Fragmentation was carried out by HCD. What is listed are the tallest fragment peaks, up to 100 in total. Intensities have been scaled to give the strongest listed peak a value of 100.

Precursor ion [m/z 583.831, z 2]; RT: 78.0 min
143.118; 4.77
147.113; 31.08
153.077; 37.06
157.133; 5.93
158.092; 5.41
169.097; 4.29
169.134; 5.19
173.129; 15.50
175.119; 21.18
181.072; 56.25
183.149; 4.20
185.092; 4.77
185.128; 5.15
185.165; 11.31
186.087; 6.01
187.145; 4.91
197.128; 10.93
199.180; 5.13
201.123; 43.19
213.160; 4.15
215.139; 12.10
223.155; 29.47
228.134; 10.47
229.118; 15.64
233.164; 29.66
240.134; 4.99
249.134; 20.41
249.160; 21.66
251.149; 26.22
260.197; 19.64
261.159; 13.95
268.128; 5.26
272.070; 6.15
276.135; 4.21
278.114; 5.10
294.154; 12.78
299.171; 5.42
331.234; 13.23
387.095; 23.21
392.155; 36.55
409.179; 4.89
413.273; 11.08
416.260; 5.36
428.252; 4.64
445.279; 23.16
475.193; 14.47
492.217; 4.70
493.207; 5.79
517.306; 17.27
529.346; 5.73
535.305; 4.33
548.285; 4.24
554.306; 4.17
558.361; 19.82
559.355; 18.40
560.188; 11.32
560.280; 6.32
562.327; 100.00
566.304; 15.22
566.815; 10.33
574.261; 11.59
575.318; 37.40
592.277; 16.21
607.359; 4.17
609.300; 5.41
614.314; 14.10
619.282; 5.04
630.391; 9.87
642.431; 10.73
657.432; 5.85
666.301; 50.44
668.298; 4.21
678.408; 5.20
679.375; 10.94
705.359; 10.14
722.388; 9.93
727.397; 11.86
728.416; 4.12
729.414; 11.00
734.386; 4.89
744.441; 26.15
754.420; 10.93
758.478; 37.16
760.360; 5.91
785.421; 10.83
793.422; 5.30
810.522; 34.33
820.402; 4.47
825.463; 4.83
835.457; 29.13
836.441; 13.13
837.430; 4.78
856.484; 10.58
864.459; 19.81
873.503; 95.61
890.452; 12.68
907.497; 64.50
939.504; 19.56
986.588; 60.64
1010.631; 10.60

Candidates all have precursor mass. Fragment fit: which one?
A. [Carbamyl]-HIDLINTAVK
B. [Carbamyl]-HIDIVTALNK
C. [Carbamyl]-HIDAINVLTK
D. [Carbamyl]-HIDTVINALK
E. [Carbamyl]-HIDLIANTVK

Option D.

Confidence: very high, 99%
Peak assignments: 147.113 y1+, 260.197 y2+, 331.234 y3+, 445.279 y4+, 558.361 y5+, 657.432 y6+, 758.478 y7+, 873.503 y8+, 986.588 y9+, 181.072 b1+, 294.154 b2+, 409.179 b3+, 609.300 b5+, 722.388 b6+, 428.252 y4-NH3+, 856.484 y8-NH3+, 492.217 b4-H2O+, 153.077 a1+, 575.318 precursor-NH3++, 299.171 int INA